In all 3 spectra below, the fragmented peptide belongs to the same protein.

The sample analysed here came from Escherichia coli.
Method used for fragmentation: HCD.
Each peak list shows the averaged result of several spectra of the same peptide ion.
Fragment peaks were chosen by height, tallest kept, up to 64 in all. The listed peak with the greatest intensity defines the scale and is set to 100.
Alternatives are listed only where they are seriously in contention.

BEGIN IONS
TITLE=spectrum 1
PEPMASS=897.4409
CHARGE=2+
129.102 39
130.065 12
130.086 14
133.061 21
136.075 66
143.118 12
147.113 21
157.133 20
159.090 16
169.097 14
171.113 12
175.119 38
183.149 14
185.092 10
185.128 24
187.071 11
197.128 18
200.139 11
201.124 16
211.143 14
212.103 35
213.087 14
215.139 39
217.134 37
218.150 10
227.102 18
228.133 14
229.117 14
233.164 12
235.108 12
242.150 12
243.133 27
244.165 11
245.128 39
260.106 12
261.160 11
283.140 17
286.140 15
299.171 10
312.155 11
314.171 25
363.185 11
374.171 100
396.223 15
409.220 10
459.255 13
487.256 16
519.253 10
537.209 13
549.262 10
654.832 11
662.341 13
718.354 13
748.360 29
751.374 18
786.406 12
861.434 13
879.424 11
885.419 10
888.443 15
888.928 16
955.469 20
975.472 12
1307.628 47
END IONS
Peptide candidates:
1) PFEIPSEIYAQWDAK [99%]
Ion assignments:
m/z 129.102: y1-H2O
m/z 130.086: y1-NH3
m/z 136.075: Y immonium
m/z 147.113: y1
m/z 159.090: W immonium
m/z 200.139: y2-H2O
m/z 201.124: y2-NH3
m/z 217.134: a2
m/z 218.150: y2
m/z 245.128: b2
m/z 374.171: b3
m/z 459.255: a4
m/z 487.256: b4
m/z 519.253: y4
m/z 718.354: y6
m/z 888.443: parent-H2O++
m/z 888.928: parent-NH3++
m/z 1307.628: y11

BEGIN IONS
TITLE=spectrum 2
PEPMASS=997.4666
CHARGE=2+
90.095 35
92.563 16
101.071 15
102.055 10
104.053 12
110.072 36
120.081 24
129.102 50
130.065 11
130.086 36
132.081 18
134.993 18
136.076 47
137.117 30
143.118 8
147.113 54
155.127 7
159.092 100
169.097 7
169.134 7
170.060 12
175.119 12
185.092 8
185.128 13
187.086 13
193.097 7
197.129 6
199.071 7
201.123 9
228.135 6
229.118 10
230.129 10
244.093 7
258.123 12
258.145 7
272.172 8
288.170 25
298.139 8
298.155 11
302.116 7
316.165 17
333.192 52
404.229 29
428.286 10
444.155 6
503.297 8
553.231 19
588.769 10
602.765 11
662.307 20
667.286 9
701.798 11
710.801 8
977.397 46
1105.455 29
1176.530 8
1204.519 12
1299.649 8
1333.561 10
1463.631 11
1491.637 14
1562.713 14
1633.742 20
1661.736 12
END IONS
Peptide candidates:
1) MSTWRPCDQVESAVAWK [99%]
Ion assignments:
m/z 101.071: Q immonium
m/z 102.055: E immonium
m/z 104.053: M immonium
m/z 129.102: y1-H2O
m/z 130.086: y1-NH3
m/z 147.113: y1
m/z 159.092: W immonium
m/z 201.123: internal VE-CO
m/z 228.135: internal QV
m/z 229.118: internal VE
m/z 230.129: internal AW-CO
m/z 244.093: internal DQ
m/z 258.123: internal AW
m/z 258.145: internal SAV
m/z 302.116: b3-H2O
m/z 316.165: y2-NH3
m/z 333.192: y2
m/z 404.229: y3
m/z 444.155: internal PCDQ
m/z 503.297: y4
m/z 553.231: b9++
m/z 602.765: b10++
m/z 662.307: b5
m/z 667.286: b11++
m/z 701.798: b12-H2O++
m/z 710.801: b12++
m/z 977.397: b8
m/z 1105.455: b9
m/z 1176.530: a10
m/z 1204.519: b10
m/z 1333.561: b11
m/z 1463.631: a13
m/z 1491.637: b13
m/z 1633.742: a15
m/z 1661.736: b15

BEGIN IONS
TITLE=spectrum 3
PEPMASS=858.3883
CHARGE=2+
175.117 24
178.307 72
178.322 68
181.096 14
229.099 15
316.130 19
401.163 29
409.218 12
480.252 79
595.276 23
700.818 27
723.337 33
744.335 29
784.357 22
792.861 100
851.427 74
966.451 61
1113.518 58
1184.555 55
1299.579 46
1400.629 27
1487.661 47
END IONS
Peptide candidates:
1) MPSTDAFDKQDAAYR [99%]
Ion assignments:
m/z 175.117: y1
m/z 229.099: b2
m/z 316.130: b3
m/z 401.163: internal PSTD
m/z 409.218: y3
m/z 480.252: y4
m/z 595.276: y5
m/z 700.818: y12++
m/z 723.337: y6
m/z 744.335: y13++
m/z 792.861: y14++
m/z 851.427: y7
m/z 966.451: y8
m/z 1113.518: y9
m/z 1184.555: y10
m/z 1299.579: y11
m/z 1400.629: y12
m/z 1487.661: y13

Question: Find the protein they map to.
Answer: Transketolase 1 (tktA, P27302).

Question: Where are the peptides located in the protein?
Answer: PFEIPSEIYAQWDAK (283-297), MSTWRPCDQVESAVAWK (488-504), MPSTDAFDKQDAAYR (583-597).

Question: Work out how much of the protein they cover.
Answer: The sequence coverage is 47 of 663 residues, equal to 7%.